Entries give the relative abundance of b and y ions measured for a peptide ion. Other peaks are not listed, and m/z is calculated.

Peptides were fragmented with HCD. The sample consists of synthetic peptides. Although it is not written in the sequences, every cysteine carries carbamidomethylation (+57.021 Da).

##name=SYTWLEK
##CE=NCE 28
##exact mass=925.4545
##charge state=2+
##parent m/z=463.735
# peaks
[147.113,8] = y1,
[251.103,22] = b2,
[276.155,12] = y2,
[338.687,2] = y5²⁺,
[352.150,4] = b3,
[389.239,18] = y3,
[420.219,3] = y6²⁺,
[575.319,19] = y4,
[676.366,100] = y5,
[839.430,5] = y6
END

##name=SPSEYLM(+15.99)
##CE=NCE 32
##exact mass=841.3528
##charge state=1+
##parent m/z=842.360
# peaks
[166.053,86] = y1,
[185.092,40] = b2,
[272.124,25] = b3,
[279.137,86] = y2,
[401.167,100] = b4,
[442.201,19] = y3,
[564.230,82] = b5,
[677.314,28] = b6
END

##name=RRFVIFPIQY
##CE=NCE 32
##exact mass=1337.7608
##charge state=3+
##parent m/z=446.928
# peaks
[182.081,23] = y1,
[280.177,2] = b4²⁺,
[310.140,2] = y2,
[336.719,16] = b5²⁺,
[410.253,100] = b6²⁺,
[458.779,66] = b7²⁺,
[515.321,29] = b8²⁺,
[559.346,1] = b4,
[579.351,12] = b9²⁺,
[672.430,3] = b5,
[819.499,7] = b6,
[1029.636,3] = b8
END

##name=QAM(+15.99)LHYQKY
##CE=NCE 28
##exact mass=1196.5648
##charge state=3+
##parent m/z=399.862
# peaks
[182.081,84] = y1,
[200.103,3] = b2,
[301.153,10] = y4²⁺,
[310.176,55] = y2,
[369.682,76] = y5²⁺,
[426.224,82] = y6²⁺,
[438.235,26] = y3,
[460.222,13] = b4,
[499.742,100] = y7²⁺,
[508.753,54] = b8²⁺,
[535.260,49] = y8²⁺,
[601.298,65] = y4,
[738.357,22] = y5,
[760.345,14] = b6,
[851.441,9] = y6
END

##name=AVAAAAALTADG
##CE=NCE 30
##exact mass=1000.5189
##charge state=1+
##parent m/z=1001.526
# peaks
[171.113,4] = b2,
[191.066,3] = y2,
[242.150,15] = b3,
[262.103,2] = y3,
[313.187,28] = b4,
[363.151,4] = y4,
[384.224,50] = b5,
[455.261,100] = b6,
[476.235,3] = y5,
[526.298,76] = b7,
[547.272,2] = y6,
[639.382,14] = b8,
[740.430,9] = b9
END

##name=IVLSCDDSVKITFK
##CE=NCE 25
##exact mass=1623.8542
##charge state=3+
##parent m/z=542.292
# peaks
[213.160,18] = b2,
[294.181,1] = y2,
[326.244,1] = b3,
[395.229,1] = y3,
[606.800,6] = y10²⁺,
[650.316,25] = y11²⁺,
[706.858,100] = y12²⁺,
[756.392,13] = y13²⁺,
[1052.562,2] = y9
END